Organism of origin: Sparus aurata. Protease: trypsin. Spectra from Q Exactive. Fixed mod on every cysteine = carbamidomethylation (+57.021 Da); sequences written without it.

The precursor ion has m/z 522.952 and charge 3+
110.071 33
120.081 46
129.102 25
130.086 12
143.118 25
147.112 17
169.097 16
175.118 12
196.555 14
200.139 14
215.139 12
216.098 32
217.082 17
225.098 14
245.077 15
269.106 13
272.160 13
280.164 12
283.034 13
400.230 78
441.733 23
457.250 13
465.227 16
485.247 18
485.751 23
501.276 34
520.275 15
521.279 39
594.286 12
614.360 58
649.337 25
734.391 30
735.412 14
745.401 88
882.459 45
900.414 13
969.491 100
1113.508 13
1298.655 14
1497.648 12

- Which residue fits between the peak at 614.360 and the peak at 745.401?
  The separation is 131.041, consistent with methionine (M) at residue mass 131.040.

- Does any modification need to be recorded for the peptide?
  No, nothing to report.

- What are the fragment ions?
  110.071  imm H
129.102  a_2
169.097  int PA
175.118  y_1
215.139  int LT
216.098  int TN
225.098  int SH
269.106  int HM
272.160  int GLT
400.230  y_4
441.733  y_8^2
485.247  y_9^2
501.276  y_5
614.360  y_6
649.337  y_12^2
734.391  y_14^2
745.401  y_7
882.459  y_8
969.491  y_9

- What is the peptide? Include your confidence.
  VGLTNISHMLTPAGR - very high, 99%